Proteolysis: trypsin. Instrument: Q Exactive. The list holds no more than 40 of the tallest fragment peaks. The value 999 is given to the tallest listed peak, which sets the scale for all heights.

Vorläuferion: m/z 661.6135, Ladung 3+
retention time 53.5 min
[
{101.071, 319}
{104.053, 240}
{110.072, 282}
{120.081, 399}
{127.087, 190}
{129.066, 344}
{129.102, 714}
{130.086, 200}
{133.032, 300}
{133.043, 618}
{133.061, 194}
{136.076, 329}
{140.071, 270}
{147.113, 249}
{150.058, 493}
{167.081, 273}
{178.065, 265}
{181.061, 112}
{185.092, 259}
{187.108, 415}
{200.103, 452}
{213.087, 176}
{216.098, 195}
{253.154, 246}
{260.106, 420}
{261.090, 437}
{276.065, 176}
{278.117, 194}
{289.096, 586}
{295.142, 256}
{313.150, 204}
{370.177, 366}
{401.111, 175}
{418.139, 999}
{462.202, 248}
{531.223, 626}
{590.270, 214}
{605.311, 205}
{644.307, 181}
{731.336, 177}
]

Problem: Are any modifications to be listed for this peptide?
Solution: Reportable modification: yes; carbamidomethylation on C1 and carbamidomethylation on C9.

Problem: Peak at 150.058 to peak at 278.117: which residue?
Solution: The gap equals 128.059 and corresponds to glutamine (Q), which has a residue mass of 128.059.

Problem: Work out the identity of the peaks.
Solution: y1 +M (150.06) | y2 +Q (278.12) | y4 +PS (462.20) | b2 +C(+57.02)Q (289.10) | b3 +E (418.14) | b4 +I (531.22) | b5 +L (644.31) | b6 +S (731.34) | y2-H2O (260.11) | y2-NH3 (261.09) | b3-NH3 (401.11) | a1 (133.04) | internal PSQ-H2O (295.14) | internal PSQ (313.15) | imm(Q) (101.07) | imm(M) (104.05)

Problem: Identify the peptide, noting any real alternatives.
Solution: C(+57.02)QEILSVDC(+57.02)STNNPSQM
Match probability: 0.99

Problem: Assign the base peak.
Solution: Peak m/z 418.139 -> b3: the first 3 residues (CQE), charge 1+.

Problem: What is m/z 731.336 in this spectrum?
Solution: You are looking at b6 at m/z 731.336, which corresponds to the first 6 residues (CQEILS), charge 1+.

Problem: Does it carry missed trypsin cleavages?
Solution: Zero missed sites.